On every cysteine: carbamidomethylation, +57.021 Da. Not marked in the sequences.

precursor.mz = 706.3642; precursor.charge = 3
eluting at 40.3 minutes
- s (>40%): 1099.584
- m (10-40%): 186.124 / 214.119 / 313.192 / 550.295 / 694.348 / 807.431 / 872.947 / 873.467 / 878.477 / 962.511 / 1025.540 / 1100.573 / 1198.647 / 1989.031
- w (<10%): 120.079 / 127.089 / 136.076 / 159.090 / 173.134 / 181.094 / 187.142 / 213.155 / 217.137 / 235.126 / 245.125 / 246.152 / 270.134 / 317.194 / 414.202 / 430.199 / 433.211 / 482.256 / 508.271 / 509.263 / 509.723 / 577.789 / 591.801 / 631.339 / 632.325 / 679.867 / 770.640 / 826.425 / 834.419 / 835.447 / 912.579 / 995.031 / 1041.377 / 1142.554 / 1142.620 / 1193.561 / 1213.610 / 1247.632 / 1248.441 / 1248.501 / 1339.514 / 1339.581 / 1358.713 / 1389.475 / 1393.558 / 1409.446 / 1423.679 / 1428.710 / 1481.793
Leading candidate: GAPFGELSPHVFAIADVAYR
Confidence: good
Competing matches: none in contention
Mods: none
Monoisotopic mass: 2116.0742 Da
Precursor mass error: -1.6 ppm
Bond coverage: 8 of 19
Organism: Actinidia chinensis
Measured neutral mass: 2116.071 Da
Fragment annotation: 120.079 = imm. F; 136.076 = imm. Y; 631.339 = y(11)^2; 679.867 = y(12)^2; 694.348 = y(6); 807.431 = y(7); 835.447 = y(15)-H2O^2; 872.947 = y(16)^2; 878.477 = y(8); 995.031 = y(18)^2; 1025.540 = y(9); 1358.713 = y(12); 1428.710 = y(13)-NH3; 1989.031 = y(18)

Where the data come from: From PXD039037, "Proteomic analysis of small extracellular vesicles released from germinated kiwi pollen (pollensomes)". The sample material stems from Actinidia chinensis. Sample details: material: extracellular vesicles from pollen; treatment: germinated pollen; medium: germination medium (10% sucrose, boric acid, calcium nitrate). Proteins were cut into peptides with trypsin. The data come from TripleTOF 6600.